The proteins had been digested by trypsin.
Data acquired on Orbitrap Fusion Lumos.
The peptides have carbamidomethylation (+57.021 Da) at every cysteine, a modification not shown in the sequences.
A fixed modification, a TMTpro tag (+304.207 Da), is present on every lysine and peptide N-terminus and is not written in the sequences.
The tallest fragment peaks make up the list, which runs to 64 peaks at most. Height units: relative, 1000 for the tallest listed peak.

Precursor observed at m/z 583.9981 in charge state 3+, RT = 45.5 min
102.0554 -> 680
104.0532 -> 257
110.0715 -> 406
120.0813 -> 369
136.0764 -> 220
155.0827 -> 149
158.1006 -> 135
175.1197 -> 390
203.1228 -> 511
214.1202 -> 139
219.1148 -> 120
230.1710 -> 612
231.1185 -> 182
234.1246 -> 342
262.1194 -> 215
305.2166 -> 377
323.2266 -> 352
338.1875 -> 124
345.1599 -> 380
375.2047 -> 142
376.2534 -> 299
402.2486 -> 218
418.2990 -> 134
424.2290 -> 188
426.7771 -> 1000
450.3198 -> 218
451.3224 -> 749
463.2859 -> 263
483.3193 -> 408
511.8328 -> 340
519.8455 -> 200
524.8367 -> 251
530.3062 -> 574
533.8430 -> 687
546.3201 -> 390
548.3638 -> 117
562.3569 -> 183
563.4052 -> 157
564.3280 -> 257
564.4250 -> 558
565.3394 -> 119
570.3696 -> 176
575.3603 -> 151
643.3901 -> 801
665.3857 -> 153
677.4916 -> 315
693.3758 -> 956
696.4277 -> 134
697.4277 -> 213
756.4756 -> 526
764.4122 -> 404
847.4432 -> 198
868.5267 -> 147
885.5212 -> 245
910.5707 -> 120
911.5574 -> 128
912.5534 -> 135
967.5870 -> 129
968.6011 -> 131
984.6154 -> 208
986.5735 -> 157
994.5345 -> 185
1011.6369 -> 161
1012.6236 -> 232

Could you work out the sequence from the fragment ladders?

With a charge of 3+, the precursor at m/z 583.9981 amounts to 1748.972 Da as a neutral molecule.

The y ions, taken from the C-terminus, build up from water plus a proton (19.018):
y1 175.1197: +156.1019 = R
y3 402.2486: +227.1289 = a gap, perhaps A + R, or L/I + N, or Q + V
y4 530.3062: +128.0576 = Q
y5 643.3901: +113.0839 = L/I
y6 756.4756: +113.0855 = L/I
y7 885.5212: +129.0456 = E
y8 986.5735: +101.0523 = T
Mass difference, last y ion to MH+: 763.41 = residues not identified by this step

b series, read from the N-terminus, beginning at a proton (1.007):
b1 376.2534: +375.2461 = A with the terminal +304.21
b2 463.2859: +87.0325 = S
b3 564.3280: +101.0421 = T
b4 693.3758: +129.0478 = E
b5 764.4122: +71.0364 = A

Together the steps give ASTEATELLQ{227.1289}R, with each open stretch written as its mass. Read L as L or I.

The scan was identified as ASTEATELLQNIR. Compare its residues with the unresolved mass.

Gap 227.1289 -> NI (227.127)
Its calculated mass is 1748.959 Da, and the precursor gives 1748.972.

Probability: 99%
Interpreted peaks: b4 at 693.3758, y5 at 643.3901, Imm-E at 102.0554, y4 at 530.3062, y6 at 756.4756, b5 at 764.4122, b3-H2O at 546.3201, y1 at 175.1197, cleaved tag at 305.2166, b1 at 376.2534, b2 at 463.2859, b3 at 564.3280, y7 at 885.5212, y3 at 402.2486, b6-H2O at 847.4432, y8 at 986.5735, a4 at 665.3857